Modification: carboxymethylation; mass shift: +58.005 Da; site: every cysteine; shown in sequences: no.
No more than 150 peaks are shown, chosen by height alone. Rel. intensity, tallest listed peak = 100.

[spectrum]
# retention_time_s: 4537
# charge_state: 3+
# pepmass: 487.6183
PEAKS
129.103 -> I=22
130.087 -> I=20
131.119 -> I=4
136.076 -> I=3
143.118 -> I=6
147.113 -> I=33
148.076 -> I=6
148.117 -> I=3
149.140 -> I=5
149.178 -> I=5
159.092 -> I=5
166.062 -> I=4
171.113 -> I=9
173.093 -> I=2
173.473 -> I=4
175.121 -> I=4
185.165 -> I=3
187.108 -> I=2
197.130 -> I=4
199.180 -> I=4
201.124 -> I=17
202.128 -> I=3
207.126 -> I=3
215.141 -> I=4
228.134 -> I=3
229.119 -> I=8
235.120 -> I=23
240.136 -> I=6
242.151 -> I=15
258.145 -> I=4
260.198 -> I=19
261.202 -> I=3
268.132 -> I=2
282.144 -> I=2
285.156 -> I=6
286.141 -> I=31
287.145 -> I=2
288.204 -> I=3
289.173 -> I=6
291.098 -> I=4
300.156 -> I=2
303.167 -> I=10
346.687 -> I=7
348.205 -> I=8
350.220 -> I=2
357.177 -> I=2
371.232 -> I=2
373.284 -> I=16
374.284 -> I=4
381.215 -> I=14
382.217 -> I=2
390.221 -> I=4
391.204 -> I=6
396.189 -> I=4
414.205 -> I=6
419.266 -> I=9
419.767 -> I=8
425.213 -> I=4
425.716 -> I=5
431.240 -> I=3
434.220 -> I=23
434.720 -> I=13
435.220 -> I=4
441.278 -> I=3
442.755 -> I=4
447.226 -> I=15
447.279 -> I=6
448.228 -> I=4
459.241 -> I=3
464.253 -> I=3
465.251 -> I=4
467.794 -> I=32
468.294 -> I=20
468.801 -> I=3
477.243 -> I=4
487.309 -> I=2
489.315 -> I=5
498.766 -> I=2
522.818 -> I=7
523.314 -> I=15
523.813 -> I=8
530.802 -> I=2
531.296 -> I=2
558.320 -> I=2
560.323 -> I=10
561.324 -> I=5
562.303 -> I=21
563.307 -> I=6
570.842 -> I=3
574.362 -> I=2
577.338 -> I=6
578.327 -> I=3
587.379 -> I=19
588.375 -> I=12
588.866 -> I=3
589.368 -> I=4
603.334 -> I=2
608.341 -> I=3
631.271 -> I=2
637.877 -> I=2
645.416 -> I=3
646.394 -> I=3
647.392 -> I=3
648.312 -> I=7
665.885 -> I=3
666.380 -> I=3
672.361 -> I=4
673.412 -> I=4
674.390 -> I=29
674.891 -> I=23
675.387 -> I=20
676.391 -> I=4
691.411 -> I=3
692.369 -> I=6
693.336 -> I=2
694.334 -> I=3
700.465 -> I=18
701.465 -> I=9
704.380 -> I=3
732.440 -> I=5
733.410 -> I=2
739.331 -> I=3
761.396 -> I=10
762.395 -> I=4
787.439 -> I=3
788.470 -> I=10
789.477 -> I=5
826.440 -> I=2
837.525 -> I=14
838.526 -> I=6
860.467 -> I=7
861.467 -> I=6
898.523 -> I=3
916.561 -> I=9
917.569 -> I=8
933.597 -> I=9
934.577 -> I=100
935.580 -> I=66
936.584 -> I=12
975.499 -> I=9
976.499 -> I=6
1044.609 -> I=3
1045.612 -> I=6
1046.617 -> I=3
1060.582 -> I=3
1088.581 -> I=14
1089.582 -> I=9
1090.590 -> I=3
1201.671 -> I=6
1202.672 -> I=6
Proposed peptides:
- IGDLQPHIVN(deam)LLK	98%
Monoisotopic mass: 1459.8399 Da; Intensity explained: 64%; Backbone bonds with an ion: 10 of 12; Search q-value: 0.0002
Fragment annotation: y1-H2O (129.103), y1-NH3 (130.087), a2 (143.118), y1 (147.113), y1 13C (148.117), b2 (171.113), int(DL-CO) (201.124), int(DL-CO) 13C (202.128), int(PH-CO) (207.126), int(DL) (229.119), int(PH) (235.120), int(LQ) (242.151), a3 (258.145), y2 (260.198), y2 13C (261.202), b3-H2O (268.132), b3 (286.141), b3 13C (287.145), int(PHI) (348.205), int(HIV) (350.220), int(DLQ) (357.177), y3 (373.284), y3 13C (374.284), b4-H2O (381.215), b4-H2O 13C (382.217), y7^2 (419.266), y7^2 13C (419.767), int(HIVN(deam)) (465.251), y8^2 (467.794), y8^2 13C (468.294), y8^2 13C2 (468.801), y9-NH3^2 (523.314), y9-NH3^2 13C (523.813), int(PHIVN(deam)) (562.303), int(PHIVN(deam)) 13C (563.307), y5 (587.379), y12^2 (674.390), y12^2 13C (674.891), int(PHIVN(deam)L) (675.387), int(PHIVN(deam)L) 13C (676.391), y6 (700.465), y6 13C (701.465), b7 (761.396), b7 13C (762.395), y7 (837.525), y7 13C (838.526), y8 (934.577), y8 13C (935.580), y8 13C2 (936.584), y9-NH3 (1045.612), y9-NH3 13C (1046.617), a10 (1060.582), b10 (1088.581), b10 13C (1089.582), b10 13C2 (1090.590), b11 (1201.671), b11 13C (1202.672)

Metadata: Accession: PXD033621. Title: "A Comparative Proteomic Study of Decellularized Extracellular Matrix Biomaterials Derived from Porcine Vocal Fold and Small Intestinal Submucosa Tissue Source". Organism(s): Sus scrofa. Proteolysis: trypsin. Measured on Orbitrap Fusion.